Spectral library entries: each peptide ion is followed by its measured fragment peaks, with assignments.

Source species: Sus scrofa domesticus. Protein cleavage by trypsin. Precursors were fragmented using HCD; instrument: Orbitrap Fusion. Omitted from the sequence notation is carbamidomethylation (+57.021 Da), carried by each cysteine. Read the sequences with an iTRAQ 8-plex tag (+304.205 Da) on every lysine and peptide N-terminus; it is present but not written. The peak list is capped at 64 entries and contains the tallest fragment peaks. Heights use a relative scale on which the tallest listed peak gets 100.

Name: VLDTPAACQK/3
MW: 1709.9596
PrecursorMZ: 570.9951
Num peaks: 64
110.072 9
133.043 9 Imm-C(cam)
139.087 8
141.093 20
143.102 26
145.100 16
145.110 8
147.110 22
149.117 7
157.097 6
159.104 19
161.111 13
163.111 18
169.098 9
201.180 51
203.184 44
205.191 15
219.190 29
221.194 27
223.201 9
305.207 22
323.213 7
372.742 6
386.740 25
404.277 32 b1
440.277 25
443.753 11
444.253 100
451.314 55 y1
509.771 14
517.363 9 b2
560.297 15
562.346 13 y2-NH3
564.399 13
574.295 39
579.374 7 y2
583.298 24
630.837 8
632.388 30 b3
689.414 6
694.880 5
703.890 28
715.430 14 b4-H2O
733.435 20 b4
739.402 8 y3
741.394 9
743.399 6
745.397 8
746.903 5
747.399 6
774.425 7
775.933 10
782.940 6
784.945 7
824.483 9
843.381 11
887.504 11
901.537 7
939.510 5
1102.570 13
1147.589 7
1260.664 7 b9
1264.678 5
1406.775 7
Estimated confidence: 99%

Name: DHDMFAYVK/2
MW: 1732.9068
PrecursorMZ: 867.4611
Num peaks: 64
110.071 11 Imm-H
136.076 8 Imm-Y
139.087 14
141.094 23
143.102 20
145.099 11
145.110 7
147.110 17
149.117 13
157.097 10
159.104 14
161.110 7
163.111 8
173.466 10
175.120 18
183.150 7
201.180 29
203.184 39
205.191 24
211.145 7
219.190 19
221.194 22
223.201 11
283.129 8
303.190 7
304.225 11
305.208 20
312.191 6
348.251 8
375.243 8
376.244 100
404.277 13
419.248 8
420.235 34 b1
434.250 32
451.313 24 y1
458.273 22
475.720 8 b5++
493.272 7
511.236 7 b6++
519.307 8
557.291 8 b2
586.383 6
597.314 10
668.355 8
672.321 25 b3
803.348 7 b4
808.383 6
825.365 14
835.930 15
836.419 46
844.459 7
922.428 6 a5
950.433 11 b5
1004.480 9
1021.469 14 b6
1075.511 11
1184.534 10 b7
1185.520 7
1214.558 7
1238.588 18
1367.624 26
1429.702 7
1431.653 8
Estimated confidence: 99%

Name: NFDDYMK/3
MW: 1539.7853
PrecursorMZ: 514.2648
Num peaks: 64
129.103 4
130.087 3
136.076 100 Imm-Y
139.087 6
141.094 8
143.102 12
145.100 7
145.110 3
147.110 9
149.117 6
153.107 25
157.097 2
159.104 3
161.111 2
163.111 3
173.129 2
199.108 2
201.179 25
203.184 18
205.191 13
211.108 2
213.114 3
215.121 4
219.113 6
219.189 19
221.195 14
223.201 10
233.132 3
234.123 2
251.103 8
261.153 3
262.119 2
263.102 6 int. FD
267.116 3
305.207 12
322.234 3
360.119 2
364.173 2
374.229 2
378.130 4 int. FDD
391.256 4 a1
404.277 5
418.239 3
419.251 60 b1
450.312 4
451.314 82 y1
517.361 2
538.325 8 a2
549.278 7
562.349 2
566.320 11 b2
582.355 29 y2
662.363 5
664.319 5 b3-NH3
681.347 17 b3
724.390 2
745.417 3 y3
778.362 3 b4-H2O
779.349 6 b4-NH3
795.373 4
796.374 72 b4
830.450 2
931.442 5 a5
959.438 7 b5
Estimated confidence: 99%

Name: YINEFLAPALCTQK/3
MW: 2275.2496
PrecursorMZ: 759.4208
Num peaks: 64
110.072 7
133.043 7 Imm-C(cam)
136.076 13 Imm-Y
139.087 10
141.093 14
141.103 20 int. AP-CO
143.101 14
145.098 7
145.110 7
147.110 19
149.117 9
157.097 7
169.097 58 int. AP
173.473 7
175.119 10
183.149 8
201.180 22
203.184 25
205.190 13
211.144 7
219.191 18
221.194 21
223.201 12
240.135 8 int. APA
244.095 10
253.080 8
282.181 18 int. LAP
305.208 24
340.189 7
412.724 20
418.293 9
433.243 8
440.277 11 a1
442.214 6
451.314 59 y1
468.271 56 b1
561.320 8 y7++
561.815 7
562.353 14 y2-NH3
579.376 15 y2
581.356 37 b2
590.378 18
680.421 30 y3
695.400 35 b3
731.434 7
737.448 23
796.444 13 a4
817.420 8
819.384 10
823.431 7 y4-NH3
824.441 100 b4
840.452 28 y4
850.528 13
943.513 16 a5
944.527 8
953.536 14 y5
954.514 8
971.510 73 b5
1017.583 9
1024.570 8 y6
1084.594 31 b6
1121.625 23 y7
1155.633 27 b7
1180.653 9
Estimated confidence: 99%

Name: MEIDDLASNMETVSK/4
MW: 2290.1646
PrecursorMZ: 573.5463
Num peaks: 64
139.087 5
141.093 10
143.102 9
145.100 4
145.110 5
147.110 13
149.117 5
153.107 8
170.092 4
173.129 10 int. TV-CO
185.056 5
197.129 5
201.124 11 int. TV
201.181 14
202.083 19 int. SN
203.184 20
205.190 10
213.087 5
216.123 6
218.096 4 int. NM-CO
219.191 15
221.194 20
223.201 9
225.123 3
229.119 11 int. ID
231.061 8 int. DD
233.096 3 int. ME-CO
240.098 4
246.091 5 int. NM
255.107 3 int. ASN-H2O
261.090 9 int. ME
269.677 6 y2++
273.119 9 int. ASN
298.140 4
300.151 4
305.208 18
316.097 5
328.161 4
333.123 5 int. SNM
340.151 3
344.146 13
360.165 5
408.254 8 a1
436.248 53 b1
438.249 3
451.314 38 y1
454.719 3
511.260 3
537.284 10
538.347 100 y2
564.291 6
565.291 94 b2
637.414 18 y3
678.376 15 b3
738.463 20 y4
793.403 14 b4
849.498 5 y5-H2O
867.505 8 y5
890.418 4 b5-H2O
907.431 5
908.430 81 b5
1021.515 13 b6
1092.552 6 b7
1161.568 4 b8-H2O
Estimated confidence: 99%